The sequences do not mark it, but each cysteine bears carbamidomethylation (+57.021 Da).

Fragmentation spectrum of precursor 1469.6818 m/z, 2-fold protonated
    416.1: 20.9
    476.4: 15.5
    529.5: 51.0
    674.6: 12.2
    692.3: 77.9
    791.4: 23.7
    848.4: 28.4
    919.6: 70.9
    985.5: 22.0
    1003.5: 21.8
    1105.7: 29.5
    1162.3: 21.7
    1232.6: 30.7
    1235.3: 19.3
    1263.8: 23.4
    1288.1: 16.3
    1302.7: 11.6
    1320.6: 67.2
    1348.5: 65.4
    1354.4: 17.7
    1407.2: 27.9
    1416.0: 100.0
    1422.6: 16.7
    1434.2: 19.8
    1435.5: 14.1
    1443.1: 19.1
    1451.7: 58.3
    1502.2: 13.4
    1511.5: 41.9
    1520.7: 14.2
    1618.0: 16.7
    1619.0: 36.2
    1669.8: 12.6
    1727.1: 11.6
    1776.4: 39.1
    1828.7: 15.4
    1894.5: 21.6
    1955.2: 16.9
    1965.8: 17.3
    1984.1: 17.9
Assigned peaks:
416.1 y4
529.5 y5
692.3 y6
791.4 y7
848.4 y8
919.6 y9
1105.7 y11
1162.3 y12 or b10-NH3
1263.8 y13
1302.7 y14-H2O
1320.6 y14
Suggested sequence: EALEAESAW(diox)CYLYGTGSVAGVYLPGSR - 0.25; else something unlisted - 0.75

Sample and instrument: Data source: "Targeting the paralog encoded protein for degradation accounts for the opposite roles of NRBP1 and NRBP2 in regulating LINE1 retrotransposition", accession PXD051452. The sample was taken from Homo sapiens. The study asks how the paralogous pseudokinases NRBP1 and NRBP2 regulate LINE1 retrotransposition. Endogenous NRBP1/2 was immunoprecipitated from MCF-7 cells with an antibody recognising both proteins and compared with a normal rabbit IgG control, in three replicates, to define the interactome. Sample details: strain: MCF-7; material: cells; extract: immunoprecipitate, in-gel trypsin digest. The protease here was trypsin. Fragment masses are of low resolution, good to about 0.5 m/z.